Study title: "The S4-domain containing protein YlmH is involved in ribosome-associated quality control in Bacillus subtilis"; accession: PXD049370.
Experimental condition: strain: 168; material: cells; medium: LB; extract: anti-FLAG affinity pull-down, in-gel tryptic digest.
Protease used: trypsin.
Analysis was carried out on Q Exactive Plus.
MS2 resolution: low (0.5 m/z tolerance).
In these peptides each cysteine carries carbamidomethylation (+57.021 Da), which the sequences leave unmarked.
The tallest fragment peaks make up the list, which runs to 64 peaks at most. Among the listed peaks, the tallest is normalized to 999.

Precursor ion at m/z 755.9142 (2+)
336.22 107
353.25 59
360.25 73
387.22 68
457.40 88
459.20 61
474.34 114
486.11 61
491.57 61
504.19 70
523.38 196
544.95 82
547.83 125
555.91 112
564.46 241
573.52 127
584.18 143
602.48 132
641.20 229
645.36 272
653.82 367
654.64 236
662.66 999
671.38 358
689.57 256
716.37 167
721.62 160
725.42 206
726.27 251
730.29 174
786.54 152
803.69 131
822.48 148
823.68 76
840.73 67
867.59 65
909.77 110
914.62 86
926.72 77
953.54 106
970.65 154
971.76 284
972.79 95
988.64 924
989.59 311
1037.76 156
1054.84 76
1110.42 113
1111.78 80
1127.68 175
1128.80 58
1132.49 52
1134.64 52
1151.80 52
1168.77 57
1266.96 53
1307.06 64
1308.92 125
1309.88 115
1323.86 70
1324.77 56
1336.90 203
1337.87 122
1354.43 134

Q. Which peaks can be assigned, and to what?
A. y3 +NAR (360.25), y4 +N (474.34), y5 +K (602.48), y6 +S (689.57), y7 +N (803.69), y9 +GQ (988.64), b5 (523.38), b8 +GQN (822.48), b9 +S (909.77), b10 +K (1037.76), b11 +N (1151.80), b13 +NA (1336.90), y7-NH3 (786.54), y8-NH3 (914.62), y9-H2O (970.65), y10-NH3 (1127.68), y12-NH3 (1323.86), b11-NH3 (1134.64), y4-NH3 or y8-H2O²⁺ (457.40), b8 isotope (823.68), y9 isotope (989.59), y10-NH3 isotope (1128.80), y12-NH3 isotope (1324.77), b13 isotope (1337.87)

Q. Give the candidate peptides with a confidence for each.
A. GLPVRGQNSKNNAR
Assignment confidence: 99%

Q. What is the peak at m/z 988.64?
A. What appears at m/z 988.64 is y9, namely the last 9 residues (GQNSKNNAR), charge 1+.

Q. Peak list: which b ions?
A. b5, b8, b9, b10, b11 and b13.

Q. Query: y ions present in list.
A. y3, y4, y5, y6, y7 and y9.